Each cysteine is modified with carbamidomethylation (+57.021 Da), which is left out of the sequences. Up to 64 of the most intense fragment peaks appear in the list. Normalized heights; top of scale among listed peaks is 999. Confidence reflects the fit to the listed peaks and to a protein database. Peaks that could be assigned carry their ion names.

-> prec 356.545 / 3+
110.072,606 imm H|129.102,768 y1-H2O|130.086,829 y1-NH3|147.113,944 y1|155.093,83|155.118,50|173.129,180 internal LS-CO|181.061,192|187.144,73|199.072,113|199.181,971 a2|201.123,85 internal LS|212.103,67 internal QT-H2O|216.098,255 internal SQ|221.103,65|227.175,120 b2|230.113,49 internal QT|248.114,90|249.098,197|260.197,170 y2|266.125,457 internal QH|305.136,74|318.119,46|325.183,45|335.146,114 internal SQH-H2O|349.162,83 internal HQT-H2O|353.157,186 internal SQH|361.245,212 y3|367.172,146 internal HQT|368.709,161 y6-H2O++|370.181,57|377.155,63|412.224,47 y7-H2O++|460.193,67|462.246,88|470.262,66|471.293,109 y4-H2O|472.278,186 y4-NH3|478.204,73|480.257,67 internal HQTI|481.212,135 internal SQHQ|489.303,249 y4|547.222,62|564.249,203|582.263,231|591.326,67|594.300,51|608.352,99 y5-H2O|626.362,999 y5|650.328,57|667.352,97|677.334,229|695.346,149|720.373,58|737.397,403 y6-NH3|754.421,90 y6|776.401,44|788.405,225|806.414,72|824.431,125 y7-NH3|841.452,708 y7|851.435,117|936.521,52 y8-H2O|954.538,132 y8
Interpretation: LLSQHQTIK, probability 0.99
Modified residues: none
Calculated monoisotopic mass: 1066.6135 Da
Bonds covered: 8 of 8
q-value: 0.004
Precursor neutral mass: 1066.613 Da

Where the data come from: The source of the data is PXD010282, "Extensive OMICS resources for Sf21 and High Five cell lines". The study covers Spodoptera frugiperda and Trichoplusia ni. Sample conditions: strain: Sf21; material: cells; extract: tryptic peptides, high pH reversed-phase prefractionated; method: MaxQuant Andromeda peak list, HCD FTMS. The digesting enzyme was trypsin. Note that fragments of known charge are reported as if singly charged.